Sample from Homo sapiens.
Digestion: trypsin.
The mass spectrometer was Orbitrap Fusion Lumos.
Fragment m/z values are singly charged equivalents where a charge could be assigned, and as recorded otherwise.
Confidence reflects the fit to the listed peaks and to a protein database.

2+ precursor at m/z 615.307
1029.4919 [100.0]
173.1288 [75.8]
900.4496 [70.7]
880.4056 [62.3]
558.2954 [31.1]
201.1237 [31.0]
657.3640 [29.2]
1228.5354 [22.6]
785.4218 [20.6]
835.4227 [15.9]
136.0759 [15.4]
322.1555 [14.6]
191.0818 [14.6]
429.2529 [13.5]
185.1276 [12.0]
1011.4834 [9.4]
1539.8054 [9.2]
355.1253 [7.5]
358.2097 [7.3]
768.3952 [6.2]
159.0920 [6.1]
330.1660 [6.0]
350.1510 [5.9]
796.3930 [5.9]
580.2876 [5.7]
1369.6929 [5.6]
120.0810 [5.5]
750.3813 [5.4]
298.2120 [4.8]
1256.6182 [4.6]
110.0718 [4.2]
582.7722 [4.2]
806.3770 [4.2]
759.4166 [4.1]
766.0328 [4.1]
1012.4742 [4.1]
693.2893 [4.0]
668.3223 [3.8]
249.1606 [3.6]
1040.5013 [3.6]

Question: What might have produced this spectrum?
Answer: SLEDQVEMLR(+10.01)
Conf.: high

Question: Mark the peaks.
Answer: a2 173.1288, y1 185.1276, b2 201.1237, y2 298.2120, b3 330.1660, y3 429.2529, y4 558.2954, y5 657.3640, y6-NH3 768.3952, y6 785.4218, y7 900.4496, y8-H2O 1011.4834, y8-NH3 1012.4742, y8 1029.4919

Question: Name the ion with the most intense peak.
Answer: m/z 1029.4919: y8, the last 8 residues (EDQVEMLR), charge 1+.

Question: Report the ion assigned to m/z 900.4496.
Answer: You are looking at y7 at m/z 900.4496, which corresponds to the last 7 residues (DQVEMLR), charge 1+.

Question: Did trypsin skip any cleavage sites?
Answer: The peptide contains none.